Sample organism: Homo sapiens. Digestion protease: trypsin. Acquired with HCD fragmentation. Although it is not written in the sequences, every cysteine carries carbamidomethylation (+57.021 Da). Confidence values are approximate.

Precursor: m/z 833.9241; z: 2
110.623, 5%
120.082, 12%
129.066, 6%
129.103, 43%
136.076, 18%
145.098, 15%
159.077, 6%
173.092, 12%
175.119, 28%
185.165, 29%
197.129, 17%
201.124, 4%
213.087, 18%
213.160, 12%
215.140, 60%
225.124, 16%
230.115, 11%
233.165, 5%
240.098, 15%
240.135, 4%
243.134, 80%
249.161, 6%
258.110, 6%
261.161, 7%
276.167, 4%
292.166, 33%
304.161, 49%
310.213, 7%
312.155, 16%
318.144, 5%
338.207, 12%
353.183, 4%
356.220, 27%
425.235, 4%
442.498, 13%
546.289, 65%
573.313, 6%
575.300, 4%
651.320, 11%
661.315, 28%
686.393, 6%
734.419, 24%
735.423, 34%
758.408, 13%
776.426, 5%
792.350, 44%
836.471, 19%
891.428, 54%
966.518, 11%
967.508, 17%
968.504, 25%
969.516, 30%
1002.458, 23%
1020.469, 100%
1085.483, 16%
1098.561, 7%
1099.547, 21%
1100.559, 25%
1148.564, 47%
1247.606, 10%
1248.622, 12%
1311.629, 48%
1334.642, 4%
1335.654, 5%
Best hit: ELIYKEVMDLEER (firm)
Elemental formula: C73H119N17O25S
Error: +3.2 ppm
Matched intensity: 57%
Backbone bonds with an ion: 10 of 12
From protein: Mitogen-activated protein kinase 8 (MAPK8, P45983)
Observed mass: 1665.834 Da
Fragment assignments:
110.623, 5% = none
120.082, 12% = none
129.066, 6% = none
129.103, 43% = none
136.076, 18% = imm Y
145.098, 15% = none
159.077, 6% = none
173.092, 12% = none
175.119, 28% = y_1
185.165, 29% = none
197.129, 17% = none
201.124, 4% = none
213.087, 18% = none
213.160, 12% = none
215.140, 60% = a_2
225.124, 16% = b_2-H2O
230.115, 11% = none
233.165, 5% = none
240.098, 15% = none
240.135, 4% = none
243.134, 80% = b_2
249.161, 6% = none
258.110, 6% = none
261.161, 7% = none
276.167, 4% = none
292.166, 33% = int(YK)
304.161, 49% = y_2
310.213, 7% = none
312.155, 16% = none
318.144, 5% = none
338.207, 12% = b_3-H2O
353.183, 4% = none
356.220, 27% = b_3
425.235, 4% = none
442.498, 13% = none
546.289, 65% = y_4
573.313, 6% = none
575.300, 4% = none
651.320, 11% = none
661.315, 28% = y_5
686.393, 6% = none
734.419, 24% = none
735.423, 34% = none
758.408, 13% = b_6-H2O
776.426, 5% = b_6
792.350, 44% = y_6
836.471, 19% = none
891.428, 54% = y_7
966.518, 11% = none
967.508, 17% = none
968.504, 25% = none
969.516, 30% = none
1002.458, 23% = y_8-H2O
1020.469, 100% = y_8
1085.483, 16% = none
1098.561, 7% = none
1099.547, 21% = none
1100.559, 25% = none
1148.564, 47% = y_9
1247.606, 10% = none
1248.622, 12% = none
1311.629, 48% = y_10
1334.642, 4% = none
1335.654, 5% = none